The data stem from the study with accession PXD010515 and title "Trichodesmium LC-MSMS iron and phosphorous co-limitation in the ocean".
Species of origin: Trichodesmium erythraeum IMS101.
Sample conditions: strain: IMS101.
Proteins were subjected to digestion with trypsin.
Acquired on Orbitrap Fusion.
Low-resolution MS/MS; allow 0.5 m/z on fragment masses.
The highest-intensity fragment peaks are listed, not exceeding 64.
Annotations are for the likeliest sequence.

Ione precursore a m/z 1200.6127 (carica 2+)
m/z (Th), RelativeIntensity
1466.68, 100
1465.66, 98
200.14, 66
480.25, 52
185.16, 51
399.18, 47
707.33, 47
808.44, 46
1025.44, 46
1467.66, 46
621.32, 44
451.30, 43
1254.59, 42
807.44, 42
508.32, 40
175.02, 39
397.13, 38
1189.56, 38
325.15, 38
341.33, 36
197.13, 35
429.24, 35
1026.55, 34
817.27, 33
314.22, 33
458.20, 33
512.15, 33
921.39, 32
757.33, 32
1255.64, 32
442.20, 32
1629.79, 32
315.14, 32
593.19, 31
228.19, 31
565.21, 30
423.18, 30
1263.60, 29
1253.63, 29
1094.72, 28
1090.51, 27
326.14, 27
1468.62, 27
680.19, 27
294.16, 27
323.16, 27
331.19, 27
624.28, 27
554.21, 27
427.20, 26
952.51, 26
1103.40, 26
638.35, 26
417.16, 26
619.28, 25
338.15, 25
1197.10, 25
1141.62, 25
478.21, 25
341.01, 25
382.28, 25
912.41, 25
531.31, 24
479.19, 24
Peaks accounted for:
y2 294.16
y3 480.25
y4 593.19
y5 707.33
b2 228.19
b3 341.33
b4 478.21
b8 808.44
b9 921.39
b3-H2O 323.16
a2 200.14
Candidates:
1) NLIHGSDAIETAQTEINLWFK - very likely
2) IAEITDQYPDLDLGSFAVLYR via the M+1 peak - long shot
The fragments do not clearly separate these candidates.
Error: -0.5 ppm; Explained intensity: 19%; Protein: Nucleoside diphosphate kinase (ndk, Q116S1); Protein positions: 112-132; Species: Trichodesmium erythraeum; Measured neutral mass: 2399.211 Da